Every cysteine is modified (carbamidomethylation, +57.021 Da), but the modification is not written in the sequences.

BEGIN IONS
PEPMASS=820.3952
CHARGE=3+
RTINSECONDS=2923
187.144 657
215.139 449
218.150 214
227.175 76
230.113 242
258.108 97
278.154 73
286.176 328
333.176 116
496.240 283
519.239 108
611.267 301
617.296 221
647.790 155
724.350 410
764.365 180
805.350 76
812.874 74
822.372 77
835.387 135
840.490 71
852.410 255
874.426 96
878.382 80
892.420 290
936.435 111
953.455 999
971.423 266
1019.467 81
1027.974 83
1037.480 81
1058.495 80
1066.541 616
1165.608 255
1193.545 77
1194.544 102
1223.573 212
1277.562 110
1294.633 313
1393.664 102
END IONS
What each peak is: y2 +AK 218.15, y3 +D 333.18, y4 +Y 496.24, y5 +D 611.27, y6 +L 724.35, y7 +Q 852.41, y8 +T 953.46, y9 +I 1066.54, y10 +V 1165.61, b2 +TL 215.14, b3 +A 286.18, b10 1037.48, y7-NH3 835.39, b8-NH3 805.35, b10-H2O 1019.47, a2 187.14, internal TQ 230.11, internal QE 258.11
Proposed peptide: TLAMNSGFNTQEVITQLDYDAK
ID confidence: almost certain, 99%
Alternatives: none in contention
Modified residues: none; Formula: C106H167N27O38S; Monoisotopic mass: 2458.1686 Da; Precursor error: -2.0 ppm; Bond coverage: 12 of 21; From protein: T-complex protein 1 subunit zeta (NEZAVI_LOCUS1937, A0A9P0E316); Position in protein: 451-472; Species: Nezara viridula; Residues whose order the peaks leave open: T1-L2, M4-T10, Q11-E12, A21-K22

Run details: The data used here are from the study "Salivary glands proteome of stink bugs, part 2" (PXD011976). Species: Nezara viridula. Digestion was done with trypsin. Spectra were acquired on Q Exactive Plus.